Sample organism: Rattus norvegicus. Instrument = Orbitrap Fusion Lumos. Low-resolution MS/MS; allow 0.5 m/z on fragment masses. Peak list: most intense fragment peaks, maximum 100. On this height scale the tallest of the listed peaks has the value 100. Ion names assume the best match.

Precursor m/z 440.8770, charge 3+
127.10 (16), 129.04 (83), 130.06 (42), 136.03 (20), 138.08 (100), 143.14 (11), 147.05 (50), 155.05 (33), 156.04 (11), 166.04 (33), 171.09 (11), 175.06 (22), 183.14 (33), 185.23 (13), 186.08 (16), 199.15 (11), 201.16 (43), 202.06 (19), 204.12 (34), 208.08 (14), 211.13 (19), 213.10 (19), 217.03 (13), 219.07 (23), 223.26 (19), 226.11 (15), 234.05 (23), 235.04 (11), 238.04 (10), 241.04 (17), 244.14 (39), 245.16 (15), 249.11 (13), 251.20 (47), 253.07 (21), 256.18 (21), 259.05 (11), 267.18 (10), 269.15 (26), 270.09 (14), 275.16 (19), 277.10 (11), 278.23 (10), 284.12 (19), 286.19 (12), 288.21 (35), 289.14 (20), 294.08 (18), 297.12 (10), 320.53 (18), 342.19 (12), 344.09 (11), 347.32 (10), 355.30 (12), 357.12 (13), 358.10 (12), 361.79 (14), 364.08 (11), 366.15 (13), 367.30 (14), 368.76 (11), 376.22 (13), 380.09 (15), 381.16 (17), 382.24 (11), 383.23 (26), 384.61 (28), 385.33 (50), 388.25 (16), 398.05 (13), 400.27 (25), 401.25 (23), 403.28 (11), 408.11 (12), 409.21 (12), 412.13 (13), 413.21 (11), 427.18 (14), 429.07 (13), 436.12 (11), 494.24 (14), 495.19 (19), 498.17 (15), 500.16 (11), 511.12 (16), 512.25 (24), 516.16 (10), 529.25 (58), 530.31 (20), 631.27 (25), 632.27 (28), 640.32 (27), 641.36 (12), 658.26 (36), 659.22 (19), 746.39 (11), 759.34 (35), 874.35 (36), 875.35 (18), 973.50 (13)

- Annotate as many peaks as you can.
  y1 (147.05) | y2 (244.14) | y3 (400.27) | y4 (529.25) | y5 (658.26) | y6 (759.34) | y6(2+) (380.09) | y7 (874.35) | y8 (973.50) | b2 (219.07) | y1-H2O (129.04) | y2-H2O (226.11) | y3-NH3 (383.23) | y4-NH3 (512.25) | y4 13C (530.31) | y5 13C (659.22) | y7 13C (875.35)

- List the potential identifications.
  AM[Oxidation]EVDTEERPK (99%)